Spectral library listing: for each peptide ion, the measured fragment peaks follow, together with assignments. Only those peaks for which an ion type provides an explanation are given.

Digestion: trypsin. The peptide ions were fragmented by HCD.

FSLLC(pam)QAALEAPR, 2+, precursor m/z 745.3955
112.087 / 6.4 (imm. R-NH3);
120.081 / 100.0 (imm. F);
158.092 / 7.5 (y1-NH3);
173.128 / 11.9 (internal SL-CO);
175.119 / 33.7 (y1);
185.128 / 6.0 (internal AL);
201.123 / 17.1 (internal SL);
207.112 / 22.8 (a2);
215.139 / 20.8 (internal LE-CO);
217.097 / 30.5 (b2-H2O);
225.123 / 9.9 (internal LE-H2O);
235.107 / 31.3 (b2);
243.134 / 14.6 (internal LE);
255.145 / 33.9 (y2-NH3);
260.142 / 8.2 (internal LC(pam)-CO);
272.171 / 27.6 (y2);
288.136 / 6.6 (internal LC(pam));
303.112 / 15.1 (internal C(pam)Q);
314.171 / 5.1 (internal ALE);
330.181 / 56.2 (b3-H2O);
343.208 / 46.6 (y3);
348.192 / 11.4 (b3);
374.149 / 11.9 (internal C(pam)QA);
472.252 / 12.1 (y4);
585.335 / 16.9 (y5);
656.372 / 29.0 (y6);
727.409 / 41.0 (y7);
838.445 / 11.1 (y8-NH3);
855.467 / 33.3 (y8);
1029.513 / 64.9 (y9);
1142.596 / 21.9 (y10)
Assignment confidence: 0.90

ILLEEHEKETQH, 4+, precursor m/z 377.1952
110.072 / 100.0 (imm. H);
156.077 / 90.8 (y1);
199.180 / 34.6 (a2);
213.087 / 2.8 (internal ET-H2O);
215.139 / 12.1 (internal LE-CO);
227.175 / 5.7 (b2);
231.098 / 3.8 (internal ET);
243.133 / 5.8 (internal LE);
266.124 / 4.0 (y2-H2O);
267.108 / 23.4 (y2-NH3);
385.182 / 3.8 (y3);
396.151 / 9.4 (internal EEH);
446.204 / 3.6 (y7-NH3^2+);
454.714 / 10.1 (y7^2+);
510.230 / 4.0 (y8-H2O^2+);
525.193 / 3.4 (internal EEHE);
574.751 / 6.7 (y9-H2O^2+);
640.303 / 2.9 (y10^2+);
642.320 / 6.2 (y5);
753.352 / 4.8 (y6-H2O);
771.362 / 5.6 (y6)
Assignment confidence: 0.98